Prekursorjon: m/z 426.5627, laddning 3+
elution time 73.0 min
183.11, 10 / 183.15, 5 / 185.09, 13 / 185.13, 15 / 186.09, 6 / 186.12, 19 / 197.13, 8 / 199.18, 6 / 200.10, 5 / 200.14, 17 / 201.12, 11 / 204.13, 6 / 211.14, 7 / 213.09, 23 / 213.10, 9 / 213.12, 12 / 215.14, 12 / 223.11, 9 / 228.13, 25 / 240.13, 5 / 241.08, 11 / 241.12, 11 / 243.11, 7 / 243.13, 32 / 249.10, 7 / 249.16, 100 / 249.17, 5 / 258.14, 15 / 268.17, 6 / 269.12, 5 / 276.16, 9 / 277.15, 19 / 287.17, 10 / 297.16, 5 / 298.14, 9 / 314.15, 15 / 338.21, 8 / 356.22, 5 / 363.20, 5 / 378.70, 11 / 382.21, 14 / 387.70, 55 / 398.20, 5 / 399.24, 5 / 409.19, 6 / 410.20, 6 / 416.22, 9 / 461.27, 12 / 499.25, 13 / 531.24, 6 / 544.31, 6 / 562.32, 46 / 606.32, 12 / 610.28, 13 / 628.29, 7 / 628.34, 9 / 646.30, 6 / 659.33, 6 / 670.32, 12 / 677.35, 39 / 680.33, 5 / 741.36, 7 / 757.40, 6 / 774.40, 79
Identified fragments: 276.16 (y2), 461.27 (y4), 562.32 (y5), 677.35 (y6), 774.40 (y7), 387.70 (y7++), 228.13 (b3), 258.14 (y2-H2O), 544.31 (y5-H2O), 659.33 (y6-H2O), 378.70 (y7-H2O++), 200.14 (a3), 287.17 (int(TGK)), 416.22 (int(TGKE)), 499.25 (int(PDTGK)), 628.29 (int(PDTGKE))
Suggested sequence: GGLYIPDTGKEK (high, 99%)
Modified residues: none
Chemical formula: C57H92N14O19
Mass error: -0.0 ppm
Bonds covered: 6 of 11
Source protein: Co-chaperonin GroES (groES, Q8KF03)
Residues: 23-34
Protein's organism: Chlorobaculum tepidum
Order taken from the database: G1-L3, Y4-I5, G9-K10, E11-K12

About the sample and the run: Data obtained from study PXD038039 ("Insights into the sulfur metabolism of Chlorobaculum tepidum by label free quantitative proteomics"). Source organism: Chlorobaculum tepidum TLS. Protease for the digest: trypsin. Fragmentation mode: HCD.